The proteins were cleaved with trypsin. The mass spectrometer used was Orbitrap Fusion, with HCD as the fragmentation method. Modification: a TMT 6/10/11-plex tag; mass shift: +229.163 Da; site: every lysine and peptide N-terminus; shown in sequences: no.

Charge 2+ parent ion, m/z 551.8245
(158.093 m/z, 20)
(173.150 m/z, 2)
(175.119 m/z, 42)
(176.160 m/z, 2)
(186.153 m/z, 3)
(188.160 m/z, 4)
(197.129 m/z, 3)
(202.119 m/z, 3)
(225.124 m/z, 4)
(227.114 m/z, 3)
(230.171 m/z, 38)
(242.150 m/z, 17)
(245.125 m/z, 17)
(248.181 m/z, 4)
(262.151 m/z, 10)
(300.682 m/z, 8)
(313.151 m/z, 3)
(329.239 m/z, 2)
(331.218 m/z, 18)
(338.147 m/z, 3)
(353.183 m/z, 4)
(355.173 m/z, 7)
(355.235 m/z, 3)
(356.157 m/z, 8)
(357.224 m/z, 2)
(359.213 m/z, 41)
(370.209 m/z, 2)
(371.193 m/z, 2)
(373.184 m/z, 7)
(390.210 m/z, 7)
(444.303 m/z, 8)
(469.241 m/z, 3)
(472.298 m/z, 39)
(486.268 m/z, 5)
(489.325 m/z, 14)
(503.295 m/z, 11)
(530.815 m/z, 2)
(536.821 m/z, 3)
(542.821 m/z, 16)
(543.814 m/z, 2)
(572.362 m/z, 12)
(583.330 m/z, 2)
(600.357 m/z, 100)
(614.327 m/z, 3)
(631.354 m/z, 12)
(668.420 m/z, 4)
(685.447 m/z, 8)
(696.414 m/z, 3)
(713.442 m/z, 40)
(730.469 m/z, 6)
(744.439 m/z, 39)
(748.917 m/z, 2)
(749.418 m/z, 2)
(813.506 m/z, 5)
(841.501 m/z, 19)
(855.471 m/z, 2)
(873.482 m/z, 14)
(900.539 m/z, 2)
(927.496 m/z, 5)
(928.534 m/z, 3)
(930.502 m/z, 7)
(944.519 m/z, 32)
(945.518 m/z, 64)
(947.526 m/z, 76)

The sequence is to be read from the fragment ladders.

The precursor at m/z 551.8245, charge 2+, has a neutral mass of 1101.634 Da.

y series | from C-terminus | start H2O + H+ (19.018):
y1 175.119: +156.101 = R
y2 262.151: +87.032 = S
y3 390.210: +128.059 = Q
y4 503.295: +113.085 = L/I
y5 631.354: +128.059 = Q
y6 744.439: +113.085 = L/I
MH+ minus the last y ion: 358.20 = E with the terminal +229.16

Stepping through the b ions from the N-terminus, beginning from a proton (1.007):
b1 359.213: +358.206 = E with the terminal +229.16
b2 472.298: +113.085 = L/I
b3 600.357: +128.059 = Q
b4 713.442: +113.085 = L/I
b5 841.501: +128.059 = Q
b6 928.534: +87.033 = S
From the last b ion to the whole peptide (MH+, less water): 156.10 = R

This spectrum was matched to ELQLQSR, which has a computed mass of 1101.635 Da. The masses do not tell L from I, so that choice is not read from the ladders.

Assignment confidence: very high
Peaks accounted for: 175.119 -> y(1), 262.151 -> y(2), 390.210 -> y(3), 503.295 -> y(4), 631.354 -> y(5), 744.439 -> y(6), 359.213 -> b(1), 472.298 -> b(2), 600.357 -> b(3), 713.442 -> b(4), 841.501 -> b(5), 928.534 -> b(6), 158.093 -> y(1)-NH3, 245.125 -> y(2)-NH3, 373.184 -> y(3)-NH3, 486.268 -> y(4)-NH3, 614.327 -> y(5)-NH3, 583.330 -> b(3)-NH3, 696.414 -> b(4)-NH3, 331.218 -> a(1), 444.303 -> a(2), 572.362 -> a(3), 685.447 -> a(4), 813.506 -> a(5), 900.539 -> a(6), 542.821 -> precursor-H2O++, 242.150 -> int(LQ), 355.235 -> int(LQL), 370.209 -> int(QLQ), 230.171 -> tag ion